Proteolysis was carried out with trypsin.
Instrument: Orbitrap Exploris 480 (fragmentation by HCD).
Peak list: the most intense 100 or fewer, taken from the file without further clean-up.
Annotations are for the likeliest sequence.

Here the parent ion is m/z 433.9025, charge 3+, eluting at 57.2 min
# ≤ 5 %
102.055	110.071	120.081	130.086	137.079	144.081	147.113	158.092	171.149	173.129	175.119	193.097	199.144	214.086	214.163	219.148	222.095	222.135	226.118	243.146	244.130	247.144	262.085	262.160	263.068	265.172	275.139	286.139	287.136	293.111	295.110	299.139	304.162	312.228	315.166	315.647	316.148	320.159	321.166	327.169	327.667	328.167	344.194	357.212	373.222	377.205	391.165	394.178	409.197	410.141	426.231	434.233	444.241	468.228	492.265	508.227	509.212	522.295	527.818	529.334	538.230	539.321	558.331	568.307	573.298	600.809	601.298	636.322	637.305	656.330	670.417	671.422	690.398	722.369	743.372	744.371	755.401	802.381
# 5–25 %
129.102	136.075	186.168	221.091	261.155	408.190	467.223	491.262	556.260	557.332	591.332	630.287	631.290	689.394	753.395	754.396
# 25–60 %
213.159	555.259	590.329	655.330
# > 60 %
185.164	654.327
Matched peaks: 175.119 (y1); 304.162 (y2); 467.223 (y3); 630.287 (y4); 315.647 (y4²⁺); 743.372 (y5); 315.166 (y7³⁺); 357.212 (b3); 444.241 (b4); 557.332 (b5); 670.417 (b6); 158.092 (y1-NH3); 287.136 (y2-NH3); 426.231 (b4-H2O); 539.321 (b5-H2O); 529.334 (a5); 102.055 (imm(E)); 136.075 (imm(Y)); 137.079 (imm(Y) isotope); 468.228 (y3 isotope); 558.331 (b5 isotope); 631.290 (y4 isotope); 671.422 (b6 isotope); 744.371 (y5 isotope)
What it could be:
1) KLDSIIYYER	highly likely
Modified residues: none
Molecular formula: C60H94N14O18
Calculated monoisotopic mass: 1298.6871 Da
Mass error: -1.1 ppm
Intensity explained: 13%
Bonds covered: 7 of 9
Order not fixed by the main ion series: K1-D3
Apparently also in the isolation window: LVVFM(ox)NK (2+), giving 147.113 (y1); 213.159 (b2); 261.155 (y2); 312.228 (b3); 408.190 (y3); 555.259 (y4); 654.327 (y5); 753.395 (y6)